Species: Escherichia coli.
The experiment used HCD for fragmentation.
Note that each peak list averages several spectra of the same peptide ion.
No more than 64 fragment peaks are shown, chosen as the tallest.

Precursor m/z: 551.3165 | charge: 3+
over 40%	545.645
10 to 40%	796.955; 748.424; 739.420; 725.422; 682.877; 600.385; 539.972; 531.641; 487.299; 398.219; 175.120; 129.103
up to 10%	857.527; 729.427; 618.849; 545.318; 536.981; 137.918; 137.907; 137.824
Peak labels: {"y1+": 175.120, "y4+": 487.299, "y5+": 600.385, "y6+": 729.427, "y7+": 857.527, "y13++": 748.424, "b7++": 398.219, "b11++": 618.849, "b12++": 682.877, "b13++": 739.420, "precursor-H2O+++": 545.318, "precursor-NH3+++": 545.645}
Top hit: RARPQGEKELAQLR
Match confidence: confident
Could also be: none close
Calculated monoisotopic mass: 1650.9278 Da
Explained intensity: 66%
Bond coverage: 8 of 13
Protein: Oligopeptidase A (prlC, P27298)
Organism: Escherichia coli
Order not fixed by the main ion series: A2-E7